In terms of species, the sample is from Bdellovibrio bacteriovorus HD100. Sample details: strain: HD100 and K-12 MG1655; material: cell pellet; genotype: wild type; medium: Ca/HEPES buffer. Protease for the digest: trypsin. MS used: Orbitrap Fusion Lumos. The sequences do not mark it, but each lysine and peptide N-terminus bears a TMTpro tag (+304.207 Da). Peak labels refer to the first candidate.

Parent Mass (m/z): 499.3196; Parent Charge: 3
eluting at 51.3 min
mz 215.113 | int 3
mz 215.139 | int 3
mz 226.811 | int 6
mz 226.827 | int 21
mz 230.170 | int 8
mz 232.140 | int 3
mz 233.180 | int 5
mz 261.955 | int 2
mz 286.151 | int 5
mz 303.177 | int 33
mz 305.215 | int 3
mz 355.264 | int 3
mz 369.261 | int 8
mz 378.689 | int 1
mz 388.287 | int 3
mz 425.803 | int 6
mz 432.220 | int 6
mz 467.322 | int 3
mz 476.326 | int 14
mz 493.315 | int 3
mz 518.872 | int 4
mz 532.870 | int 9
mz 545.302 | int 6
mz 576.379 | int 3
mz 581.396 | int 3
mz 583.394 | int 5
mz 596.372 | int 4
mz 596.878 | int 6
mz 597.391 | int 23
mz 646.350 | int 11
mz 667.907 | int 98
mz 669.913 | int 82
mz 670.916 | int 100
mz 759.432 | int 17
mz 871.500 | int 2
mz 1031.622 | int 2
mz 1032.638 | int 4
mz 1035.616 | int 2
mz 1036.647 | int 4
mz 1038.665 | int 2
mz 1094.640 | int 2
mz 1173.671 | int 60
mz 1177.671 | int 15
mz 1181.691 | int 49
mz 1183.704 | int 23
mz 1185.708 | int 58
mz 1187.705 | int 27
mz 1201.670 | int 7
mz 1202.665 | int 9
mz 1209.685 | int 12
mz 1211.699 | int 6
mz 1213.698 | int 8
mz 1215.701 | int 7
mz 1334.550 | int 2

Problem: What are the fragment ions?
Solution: 232.14 (y2 +GR) | 303.18 (y3 +A) | 432.22 (y4 +E) | 545.30 (y5 +L) | 646.35 (y6 +T) | 759.43 (y7 +L) | 369.26 (b1^2 +K) | 425.80 (b2^2 +L) | 476.33 (b3^2 +T) | 532.87 (b4^2 +L) | 597.39 (b5^2 +E) | 215.11 (y2-NH3) | 286.15 (y3-NH3) | 467.32 (b3-H2O^2) | 493.32 (precursor-H2O^3) | 305.22 (intact tag)

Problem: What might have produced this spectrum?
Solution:
* KLTLEAGR: high